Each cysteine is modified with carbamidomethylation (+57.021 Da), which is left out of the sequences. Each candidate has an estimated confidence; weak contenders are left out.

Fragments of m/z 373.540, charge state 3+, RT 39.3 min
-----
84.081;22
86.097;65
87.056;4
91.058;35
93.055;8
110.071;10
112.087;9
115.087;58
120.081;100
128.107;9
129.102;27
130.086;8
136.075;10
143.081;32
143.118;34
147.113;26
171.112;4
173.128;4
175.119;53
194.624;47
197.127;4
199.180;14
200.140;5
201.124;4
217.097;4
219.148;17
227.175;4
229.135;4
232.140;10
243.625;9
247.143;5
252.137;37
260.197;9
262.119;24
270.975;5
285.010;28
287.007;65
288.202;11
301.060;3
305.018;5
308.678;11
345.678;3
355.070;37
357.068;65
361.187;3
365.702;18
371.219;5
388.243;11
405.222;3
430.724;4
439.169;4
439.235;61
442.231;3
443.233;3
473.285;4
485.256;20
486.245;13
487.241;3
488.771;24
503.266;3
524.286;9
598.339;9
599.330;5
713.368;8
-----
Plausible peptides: {"AAVFNLDGRR": 0.99}
Chemical formula: C48H79N17O14
Share of listed intensity explained: 60%
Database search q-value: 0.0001
Species: Dreissena polymorpha
Observed mass: 1117.598 Da
Fragment assignments: immonium F 120.081, immonium L/I 86.097, y7(2+) 439.235, a2 115.087, y1 175.119, y3(2+) 194.624, y4(2+) 252.137, int AV-CO 143.118, b2 143.081, y8(2+) 488.771, int FN 262.119, b5-H2O 485.256, y6(2+) 365.702, int VF-CO 219.148, y4-NH3 486.245, y3 388.243, y5(2+) 308.678, y9(2+) 524.286, b6-H2O 598.339, y4-NH3(2+) 243.625, immonium R-NH3 112.087, b7-H2O 713.368, int VF 247.143, y3-NH3 371.219, int AV 171.112, y7-NH3(2+) 430.724, immonium N 87.056, b5 503.266, int VFN 361.187

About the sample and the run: Species sampled: Dreissena polymorpha. The proteins had been digested by trypsin. Run on Q Exactive HF.